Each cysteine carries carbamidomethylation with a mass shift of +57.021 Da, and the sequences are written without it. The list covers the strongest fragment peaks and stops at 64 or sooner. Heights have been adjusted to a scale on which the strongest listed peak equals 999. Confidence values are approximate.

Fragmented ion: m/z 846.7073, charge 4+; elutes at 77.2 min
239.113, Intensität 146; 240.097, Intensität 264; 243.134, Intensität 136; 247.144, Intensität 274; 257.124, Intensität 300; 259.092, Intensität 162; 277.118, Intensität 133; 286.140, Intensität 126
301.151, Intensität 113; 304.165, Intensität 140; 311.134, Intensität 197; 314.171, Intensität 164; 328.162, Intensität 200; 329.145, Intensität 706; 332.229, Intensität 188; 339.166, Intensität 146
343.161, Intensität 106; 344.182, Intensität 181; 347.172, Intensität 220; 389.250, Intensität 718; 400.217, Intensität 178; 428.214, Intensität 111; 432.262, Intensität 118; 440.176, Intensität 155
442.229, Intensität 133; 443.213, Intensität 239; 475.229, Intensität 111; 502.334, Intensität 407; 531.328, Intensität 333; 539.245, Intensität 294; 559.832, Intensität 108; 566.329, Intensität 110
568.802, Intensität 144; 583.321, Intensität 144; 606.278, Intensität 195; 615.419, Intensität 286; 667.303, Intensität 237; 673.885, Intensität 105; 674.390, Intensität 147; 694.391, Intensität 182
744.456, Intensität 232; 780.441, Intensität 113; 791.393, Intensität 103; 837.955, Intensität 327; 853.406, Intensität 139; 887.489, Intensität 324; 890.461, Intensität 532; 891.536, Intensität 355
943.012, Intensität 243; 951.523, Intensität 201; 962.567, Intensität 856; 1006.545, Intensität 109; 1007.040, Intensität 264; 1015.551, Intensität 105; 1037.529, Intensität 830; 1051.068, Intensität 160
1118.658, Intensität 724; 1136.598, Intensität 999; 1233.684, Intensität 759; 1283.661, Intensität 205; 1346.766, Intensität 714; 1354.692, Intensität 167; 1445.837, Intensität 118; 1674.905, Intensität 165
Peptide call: ALEEYKGVFVFAQQVDNVLDGVAFELLGKGK
P(correct): 0.99
Also possible: none
Cleavages seen: 24 of 30
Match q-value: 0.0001
Protein: Caffeyl-CoA reductase-Etf complex subunit CarE (etfA, C7G573)
Residues: 2-32
Organism: Roseburia intestinalis
Measured neutral mass: 3382.800 Da
What each peak is:
y3 +KGK 332.229
y4 +G 389.250
y5 +L 502.334
y6 +L 615.419
y7 +E 744.456
y8 +F 891.536
y9 +A 962.567
y11 +GV 1118.658
y11^2 559.832
y12 +D 1233.684
y13 +L 1346.766
y13^2 673.885
y14 +V 1445.837
y15^2 +N 780.441
y16 +D 1674.905
y16^2 837.955
y17^2 +V 887.489
y18^2 +Q 951.523
y19^2 +Q 1015.551
y20^2 +A 1051.068
b3 +ALE 314.171
b4 +E 443.213
b5 +Y 606.278
b7 +KG 791.393
b8 +V 890.461
b9 +F 1037.529
b10 +V 1136.598
b10^2 568.802
b11 +F 1283.661
b12 +A 1354.692
y18-17^2 943.012
y19-18^2 1006.545
y19-17^2 1007.040
internal-LE 243.134
internal-VF 247.144
internal-QQ 257.124
internal-EE 259.092
internal-FE 277.118
internal-LDG 286.140
internal-GVF 304.165
internal-AQQ 328.162
internal-VDN 329.145
internal-QVD 343.161
internal-FAQ 347.172
internal-VDNV 428.214
internal-KGVF 432.262
internal-DNVL 442.229
internal-FAQQ 475.229
y13^2 iso1 674.390

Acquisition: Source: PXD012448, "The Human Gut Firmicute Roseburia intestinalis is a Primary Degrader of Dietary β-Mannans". The sample derives from Roseburia intestinalis L1-82. Experimental condition: strain: L1-82; genome: PRJNA30005; medium: YCFA with 0.5% glucose; time: mid-exponential phase. The digest was prepared with trypsin. Spectra were recorded on Q Exactive using HCD fragmentation.